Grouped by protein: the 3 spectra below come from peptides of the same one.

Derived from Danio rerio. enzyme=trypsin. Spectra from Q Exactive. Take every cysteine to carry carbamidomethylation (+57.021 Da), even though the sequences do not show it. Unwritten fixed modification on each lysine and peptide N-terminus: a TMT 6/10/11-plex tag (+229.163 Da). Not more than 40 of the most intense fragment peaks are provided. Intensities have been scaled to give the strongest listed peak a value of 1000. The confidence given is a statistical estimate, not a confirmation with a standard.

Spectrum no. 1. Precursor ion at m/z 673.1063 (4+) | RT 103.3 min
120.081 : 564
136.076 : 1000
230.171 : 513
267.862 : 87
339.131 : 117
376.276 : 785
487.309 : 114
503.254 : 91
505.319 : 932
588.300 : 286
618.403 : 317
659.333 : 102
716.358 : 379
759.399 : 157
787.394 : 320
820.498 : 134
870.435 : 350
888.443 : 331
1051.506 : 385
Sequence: WGDAGATYVVESTGVFTTIEK (near certain, 99%)
Annotated peaks:
- 376.28: y1
- 505.32: y2
- 618.40: y3
- 820.50: y5
- 588.30: b3
- 659.33: b4
- 716.36: b5
- 787.39: b6
- 888.44: b7
- 1051.51: b8
- 487.31: y2-H2O
- 870.44: b7-H2O
- 759.40: a6
- 120.08: Imm-F
- 136.08: Imm-Y
- 230.17: whole tag

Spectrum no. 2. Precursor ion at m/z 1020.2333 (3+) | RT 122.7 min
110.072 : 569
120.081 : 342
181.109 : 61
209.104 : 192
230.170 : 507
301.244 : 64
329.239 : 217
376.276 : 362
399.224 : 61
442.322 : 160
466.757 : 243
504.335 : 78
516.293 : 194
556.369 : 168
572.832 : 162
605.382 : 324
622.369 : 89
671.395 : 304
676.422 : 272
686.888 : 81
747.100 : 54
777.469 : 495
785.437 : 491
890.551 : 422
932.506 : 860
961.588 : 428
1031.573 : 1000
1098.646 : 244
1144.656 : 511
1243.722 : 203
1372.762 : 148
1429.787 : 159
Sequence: VINDNFVIVEGLMSTVHAITATQK (near certain, 99%)
Annotated peaks:
- 376.28: y1
- 504.34: y2
- 605.38: y3
- 676.42: y4
- 777.47: y5
- 890.55: y6
- 961.59: y7
- 1098.65: y8
- 329.24: b1
- 442.32: b2
- 556.37: b3
- 671.40: b4
- 785.44: b5
- 932.51: b6
- 1031.57: b7
- 1144.66: b8
- 1243.72: b9
- 1372.76: b10
- 1429.79: b11
- 301.24: a1
- 181.11: int. HA-CO
- 209.10: int. HA
- 399.22: int. IVEG
- 110.07: Imm-H
- 120.08: Imm-F
- 230.17: whole tag

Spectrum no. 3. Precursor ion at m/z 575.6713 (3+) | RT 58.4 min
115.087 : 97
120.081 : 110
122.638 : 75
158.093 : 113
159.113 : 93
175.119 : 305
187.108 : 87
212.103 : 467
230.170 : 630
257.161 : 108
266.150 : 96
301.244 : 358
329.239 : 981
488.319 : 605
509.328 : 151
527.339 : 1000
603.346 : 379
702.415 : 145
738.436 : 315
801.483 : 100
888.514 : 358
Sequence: VPTPNVSVVDLTVR (near certain, 99%)
Annotated peaks:
- 175.12: y1
- 488.32: y4
- 603.35: y5
- 702.42: y6
- 801.48: y7
- 888.51: y8
- 329.24: b1
- 527.34: b3
- 738.44: b5
- 158.09: y1-NH3
- 257.16: y2-NH3
- 509.33: b3-H2O
- 301.24: a1
- 159.11: int. VS-CO
- 187.11: int. VS
- 212.10: int. PN
- 230.17: whole tag

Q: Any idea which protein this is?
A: Glyceraldehyde-3-phosphate dehydrogenase (gapdh, Q5XJ10).

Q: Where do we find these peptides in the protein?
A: WGDAGATYVVESTGVFTTIEK (85-105), VINDNFVIVEGLMSTVHAITATQK (161-184), VPTPNVSVVDLTVR (233-246).

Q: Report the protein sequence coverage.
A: The sequence coverage is 59 of 333 residues, equal to 18%.